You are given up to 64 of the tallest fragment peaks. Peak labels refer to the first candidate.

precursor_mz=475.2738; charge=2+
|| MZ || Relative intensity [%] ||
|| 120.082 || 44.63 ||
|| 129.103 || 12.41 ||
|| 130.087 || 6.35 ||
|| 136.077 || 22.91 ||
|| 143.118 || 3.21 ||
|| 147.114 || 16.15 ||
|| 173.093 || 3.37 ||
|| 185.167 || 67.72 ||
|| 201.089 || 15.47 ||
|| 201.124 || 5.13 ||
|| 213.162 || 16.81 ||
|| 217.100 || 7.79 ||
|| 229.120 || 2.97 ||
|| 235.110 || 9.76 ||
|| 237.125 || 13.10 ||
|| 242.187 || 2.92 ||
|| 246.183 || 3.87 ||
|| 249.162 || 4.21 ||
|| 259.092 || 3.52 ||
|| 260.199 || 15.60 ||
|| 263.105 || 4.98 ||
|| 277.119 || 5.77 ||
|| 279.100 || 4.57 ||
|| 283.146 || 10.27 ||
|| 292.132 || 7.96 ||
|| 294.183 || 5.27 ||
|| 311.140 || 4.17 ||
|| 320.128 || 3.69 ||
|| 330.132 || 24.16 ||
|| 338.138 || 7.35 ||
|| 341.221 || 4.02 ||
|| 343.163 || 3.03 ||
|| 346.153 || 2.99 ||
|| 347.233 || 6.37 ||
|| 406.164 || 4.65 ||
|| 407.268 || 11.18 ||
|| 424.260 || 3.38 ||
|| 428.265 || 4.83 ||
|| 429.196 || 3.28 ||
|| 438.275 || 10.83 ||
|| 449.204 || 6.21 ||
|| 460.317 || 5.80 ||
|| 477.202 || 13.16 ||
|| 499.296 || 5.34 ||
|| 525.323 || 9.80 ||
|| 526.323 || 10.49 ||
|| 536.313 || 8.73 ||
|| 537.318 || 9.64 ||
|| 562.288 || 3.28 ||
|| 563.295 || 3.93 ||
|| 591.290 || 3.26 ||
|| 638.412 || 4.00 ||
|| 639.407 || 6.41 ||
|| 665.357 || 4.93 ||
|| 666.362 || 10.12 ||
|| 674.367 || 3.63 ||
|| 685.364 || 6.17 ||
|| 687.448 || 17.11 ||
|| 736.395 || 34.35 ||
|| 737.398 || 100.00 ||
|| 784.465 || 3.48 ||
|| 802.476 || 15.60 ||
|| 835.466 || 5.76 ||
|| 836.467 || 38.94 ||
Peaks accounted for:
ion	m/z
F immonium	120.082
y1-H2O	129.103
y1-NH3	130.087
y1	147.114
a2	235.110
y2	246.183
b2	263.105
a3	292.132
b3	320.128
y3	347.233
y4	460.317
y7	687.448
y8-H2O	784.465
y8	802.476
Interpretation: FDGGILTVK (firm, 99%)
Modified residues: none | Calculated monoisotopic mass: 948.5280 Da | Precursor mass error: +5.3 ppm | Bond coverage: 7 of 8 | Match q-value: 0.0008
Further peaks fit a co-eluting peptide: IVAEEFLK (2+), giving b2 213.162, y2 260.199, y3 407.268, y4 536.313, y5 665.357, y6 736.395, y7 835.466

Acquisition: Proteolysis: trypsin. Fragment spectra were generated by HCD and measured on Orbitrap Fusion Lumos.